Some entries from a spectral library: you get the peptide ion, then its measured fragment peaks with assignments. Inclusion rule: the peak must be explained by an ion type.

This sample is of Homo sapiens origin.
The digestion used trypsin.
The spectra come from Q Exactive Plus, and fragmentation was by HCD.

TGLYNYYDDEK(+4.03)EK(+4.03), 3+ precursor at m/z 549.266
	151.138[20.5] (y1+)
	159.077[63.9] (b2+)
	249.160[34.6] (int LY-CO)
	250.119[51.8] (int YN-CO)
	262.170[24.6] (y2-H2O+)
	272.160[31.3] (b3+)
	277.155[11.6] (int LY)
	278.114[80.6] (int YN)
	412.301[21.9] (y3+)
	441.176[23.2] (int YNY)
	531.255[12.3] (b5-H2O+)
	541.348[28.7] (y4+)
	606.286[18.6] (y9++)
	656.369[32.9] (y5+)
	679.308[12.5] (y10-NH3++)
	687.817[22.5] (y10++)
	753.393[13.2] (y6-H2O+)
	771.398[89.9] (y6+)
	934.462[100.0] (y7+)
	1097.526[58.7] (y8+)
	1194.545[15.3] (y9-NH3+)
	1211.569[35.3] (y9+)
Probability: 99%

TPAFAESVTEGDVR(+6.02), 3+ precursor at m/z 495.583
	169.098[8.3] (int PA)
	171.112[10.4] (a2+)
	181.139[19.0] (y1+)
	199.108[7.9] (b2+)
	203.103[14.4] (int TE-CO)
	219.113[6.8] (int AF)
	231.096[11.0] (int TE)
	270.146[14.1] (b3+)
	280.208[100.0] (y2+)
	387.204[7.5] (int PAFA)
	389.219[6.4] (a4+)
	417.215[8.2] (b4+)
	452.256[39.1] (y4+)
	470.238[7.5] (b5-H2O+)
	488.252[15.4] (b5+)
	516.245[7.8] (int PAFAE)
	581.299[36.2] (y5+)
	599.281[6.8] (b6-H2O+)
	617.291[13.2] (b6+)
	682.346[65.3] (y6+)
	686.316[21.4] (b7-H2O+)
	704.326[11.9] (b7+)
Probability: 99%